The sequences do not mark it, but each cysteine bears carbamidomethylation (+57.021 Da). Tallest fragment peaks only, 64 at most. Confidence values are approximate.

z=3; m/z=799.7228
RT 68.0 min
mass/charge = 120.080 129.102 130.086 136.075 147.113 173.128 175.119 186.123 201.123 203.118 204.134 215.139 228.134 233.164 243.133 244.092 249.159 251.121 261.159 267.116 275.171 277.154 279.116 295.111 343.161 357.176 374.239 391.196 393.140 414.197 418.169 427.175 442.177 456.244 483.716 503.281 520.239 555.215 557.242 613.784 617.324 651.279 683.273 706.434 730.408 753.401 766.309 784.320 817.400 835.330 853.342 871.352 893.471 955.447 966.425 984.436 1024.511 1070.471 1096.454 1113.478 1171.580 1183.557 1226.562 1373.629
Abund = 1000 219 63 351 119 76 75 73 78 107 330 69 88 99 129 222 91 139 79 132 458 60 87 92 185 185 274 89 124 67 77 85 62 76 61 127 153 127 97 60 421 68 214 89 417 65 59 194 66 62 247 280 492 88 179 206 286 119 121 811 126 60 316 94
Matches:
* (+43.01)-DGTTHQTSLELFMYLNEVAGK (0.99)
Modified residues: carbamylation on the N-terminus
Elemental formula: C104H161N27O36S
Mass error: +6.1 ppm
Explained intensity: 91%
Backbone bonds with an ion: 16 of 20
From protein: Argininosuccinate synthase (ASS1, P00966)
Measured neutral mass: 2396.147 Da
Peak labels:
147.113,y1
204.134,y2
275.171,y3
374.239,y4
503.281,y5
617.324,y6
730.408,y7
893.471,y8
1024.511,y9
1171.580,y10
555.215,b5
683.273,b6
784.320,b7
871.352,b8
984.436,b9
1113.478,b10
557.242,b10(2+)
1226.562,b11
613.784,b11(2+)
1373.629,b12
129.102,y1-18
130.086,y1-17
186.123,y2-18
766.309,b7-18
853.342,b8-18
427.175,b8-18(2+)
966.425,b9-18
483.716,b9-18(2+)
1096.454,b10-17
173.128,internal-SL-28
201.123,internal-SL
215.139,internal-LE-28
228.134,internal-LN
233.164,internal-LF-28
243.133,internal-LE
244.092,internal-NE
249.159,internal-YL-28
251.121,internal-FM-28
261.159,internal-LF
267.116,internal-MY-28
277.154,internal-YL
279.116,internal-FM
295.111,internal-MY
343.161,internal-NEV
357.176,internal-LNE
391.196,internal-YLN
414.197,internal-NEVA
442.177,internal-FMY
456.244,internal-LNEV
520.239,internal-YLNE
120.080,F immonium
136.075,Y immonium

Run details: Taxon: Homo sapiens. The digest was prepared with trypsin. Peptides were fragmented with HCD.